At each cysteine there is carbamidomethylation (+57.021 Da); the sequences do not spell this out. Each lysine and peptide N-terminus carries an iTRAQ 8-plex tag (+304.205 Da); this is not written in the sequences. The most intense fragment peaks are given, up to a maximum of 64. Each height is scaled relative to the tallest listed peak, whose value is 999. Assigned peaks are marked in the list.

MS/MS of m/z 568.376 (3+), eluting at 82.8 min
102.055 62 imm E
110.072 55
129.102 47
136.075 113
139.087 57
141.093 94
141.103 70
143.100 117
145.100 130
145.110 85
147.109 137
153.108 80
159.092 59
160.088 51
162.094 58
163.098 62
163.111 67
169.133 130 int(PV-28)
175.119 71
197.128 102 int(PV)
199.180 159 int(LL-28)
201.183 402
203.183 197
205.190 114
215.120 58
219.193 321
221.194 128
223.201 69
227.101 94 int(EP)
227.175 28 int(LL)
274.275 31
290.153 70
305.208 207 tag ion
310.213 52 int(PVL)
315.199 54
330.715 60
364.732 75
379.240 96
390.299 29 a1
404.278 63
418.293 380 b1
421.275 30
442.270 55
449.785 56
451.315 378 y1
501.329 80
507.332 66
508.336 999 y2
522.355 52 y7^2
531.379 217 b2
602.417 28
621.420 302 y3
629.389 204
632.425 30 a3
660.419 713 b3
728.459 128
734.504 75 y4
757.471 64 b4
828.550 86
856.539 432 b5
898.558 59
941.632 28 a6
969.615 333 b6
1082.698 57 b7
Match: LLEPVLLLGK (90%)
Molecular formula: C67[13C]14H143N17[15N]2O19; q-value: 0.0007; Protein match: Small ribosomal subunit protein uS9 (RPS16, P62249); Species: Homo sapiens; Measured neutral mass: 1702.106 Da

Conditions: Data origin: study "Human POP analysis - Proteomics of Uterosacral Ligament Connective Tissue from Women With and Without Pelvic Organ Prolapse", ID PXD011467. In terms of species, the sample is from Homo sapiens. Conditions of this sample: material: uterosacral ligament connective tissue. Digest: trypsin. The instrument used was Q Exactive.